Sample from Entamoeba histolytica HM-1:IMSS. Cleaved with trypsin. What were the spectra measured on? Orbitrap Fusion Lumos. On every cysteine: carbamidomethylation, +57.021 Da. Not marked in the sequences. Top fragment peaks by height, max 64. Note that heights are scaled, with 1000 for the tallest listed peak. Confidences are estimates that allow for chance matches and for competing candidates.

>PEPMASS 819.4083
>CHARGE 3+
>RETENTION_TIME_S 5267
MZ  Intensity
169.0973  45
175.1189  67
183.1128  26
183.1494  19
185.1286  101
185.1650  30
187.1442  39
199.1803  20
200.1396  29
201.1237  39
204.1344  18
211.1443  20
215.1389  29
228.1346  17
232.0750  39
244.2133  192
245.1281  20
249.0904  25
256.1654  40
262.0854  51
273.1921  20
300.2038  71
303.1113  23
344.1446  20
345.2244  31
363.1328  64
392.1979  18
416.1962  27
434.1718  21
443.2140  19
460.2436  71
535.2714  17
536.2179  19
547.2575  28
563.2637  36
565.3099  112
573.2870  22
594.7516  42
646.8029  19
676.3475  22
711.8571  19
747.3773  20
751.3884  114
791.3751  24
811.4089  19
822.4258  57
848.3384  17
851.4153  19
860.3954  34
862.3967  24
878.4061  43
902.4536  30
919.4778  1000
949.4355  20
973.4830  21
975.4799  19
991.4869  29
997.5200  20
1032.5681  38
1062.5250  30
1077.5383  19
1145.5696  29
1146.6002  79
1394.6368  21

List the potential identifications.
LAACFLDSLATM[Oxidation]NLPAWGYGIR (confident, 99%)

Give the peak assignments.
919.48 (y8), 751.39 (y6), 565.31 (y5), 185.13 (b2), 1146.60 (y10), 460.24 (y8++), 175.12 (y1), 363.13 (int(TM[Oxidation]N)), 822.43 (y7), 262.09 (int(M[Oxidation]N)), 169.10 (int(PA)), 878.41 (b8), 256.17 (b3), 201.12 (int(SL)), 232.08 (int(AC)), 1032.57 (y9), 563.26 (b5), 860.40 (b8-H2O), 345.22 (y3), 902.45 (y8-NH3), 1062.53 (b10), 1145.57 (b11-H2O), 200.14 (int(NL-CO)), 991.49 (b9), 416.20 (b4), 183.11 (int(SL-H2O)), 249.09 (int(TM[Oxidation])), 791.38 (b7), 303.11 (int(AAC)), 676.35 (b6), 973.48 (b9-H2O), 434.17 (int(ATM[Oxidation]N)), 211.14 (int(LP)), 536.22 (int(CFLD)), 183.15 (int(LP-CO)), 535.27 (a5), 228.13 (int(NL))

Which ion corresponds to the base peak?
m/z 919.4778 represents y8, namely the last 8 residues (PAWGYGIR), charge 1+.